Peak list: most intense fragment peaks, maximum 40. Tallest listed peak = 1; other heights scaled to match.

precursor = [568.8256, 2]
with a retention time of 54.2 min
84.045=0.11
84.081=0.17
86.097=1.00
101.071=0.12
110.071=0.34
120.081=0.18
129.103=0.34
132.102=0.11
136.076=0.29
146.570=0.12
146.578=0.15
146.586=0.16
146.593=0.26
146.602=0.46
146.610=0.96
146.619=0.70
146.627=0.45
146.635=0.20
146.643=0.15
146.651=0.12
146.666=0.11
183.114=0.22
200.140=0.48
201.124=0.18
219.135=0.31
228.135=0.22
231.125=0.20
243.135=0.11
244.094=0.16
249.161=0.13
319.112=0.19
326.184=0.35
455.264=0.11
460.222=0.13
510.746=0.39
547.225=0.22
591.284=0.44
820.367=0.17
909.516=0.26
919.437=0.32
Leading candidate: NLNELVKHGL, probability 90%
Formula: C50H85N15O15
Error: +1.5 ppm
Share of listed intensity explained: 28%
Bonds covered: 3 of 9
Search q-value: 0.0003
Protein match: Proteasome subunit alpha type-1 (PSMA1, P25786)
Position in protein: 183-192
Organism: Homo sapiens
Neutral mass: 1135.637 Da
Order not fixed by the main ion series: N1-L2, N3-K7, H8-G9
Marked peaks: 84.045 Imm-E-H2O, 84.081 Imm-K-NH3, 86.097 Imm-L/I, 110.071 Imm-H, 132.102 y1, 200.140 a2, 228.135 b2, 326.184 y3, 455.264 y8^2, 909.516 y8

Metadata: The sample was prepared from Homo sapiens. The sample: run type: fraction series; strain: SK-N-MC expressing HLA-A*02:01; material: cells; health: Ewing sarcoma; treatment: interferon gamma; dose: 100 IU/mL; time: 24 h; extract: HLA class I peptides (bb7.2 immunoprecipitation); fraction: 2. There was no protease digestion in this experiment. Acquired on Orbitrap Fusion with HCD.